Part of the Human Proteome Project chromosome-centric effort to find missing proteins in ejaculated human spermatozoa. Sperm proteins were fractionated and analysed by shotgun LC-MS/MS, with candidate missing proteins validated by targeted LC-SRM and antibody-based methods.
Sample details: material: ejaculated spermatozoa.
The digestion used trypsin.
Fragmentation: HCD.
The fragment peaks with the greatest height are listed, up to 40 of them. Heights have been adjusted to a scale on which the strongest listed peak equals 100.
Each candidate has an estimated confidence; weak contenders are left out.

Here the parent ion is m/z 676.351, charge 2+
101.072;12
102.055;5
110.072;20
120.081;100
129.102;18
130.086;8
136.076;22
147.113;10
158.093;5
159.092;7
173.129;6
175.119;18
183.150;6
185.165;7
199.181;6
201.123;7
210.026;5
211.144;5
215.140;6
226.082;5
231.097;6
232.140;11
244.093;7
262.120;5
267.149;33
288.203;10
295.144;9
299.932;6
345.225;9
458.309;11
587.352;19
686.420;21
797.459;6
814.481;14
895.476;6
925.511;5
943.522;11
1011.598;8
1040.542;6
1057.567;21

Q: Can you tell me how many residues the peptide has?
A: 11 residues long.

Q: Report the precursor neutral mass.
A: The value is 1350.687 Da, the product of (m/z − 1.00728) and 2.

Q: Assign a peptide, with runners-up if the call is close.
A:
#1 FFNQ(deam)QVEILGR (prob. 90%)
#2 FFN(deam)QQVEILGR (prob. 10%)

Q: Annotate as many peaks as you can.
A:
* 101.07 = imm. Q
* 102.06 = imm. E
* 120.08 = imm. F
* 158.09 = y1-NH3
* 175.12 = y1
* 232.14 = y2
* 244.09 = internal NQ(deam)
* 262.12 = internal FN
* 267.15 = a2
* 295.14 = b2
* 345.23 = y3
* 458.31 = y4
* 587.35 = y5
* 686.42 = y6
* 797.46 = y7-NH3
* 814.48 = y7
* 925.51 = y8-H2O
* 943.52 = y8
* 1040.54 = y9-NH3
* 1057.57 = y9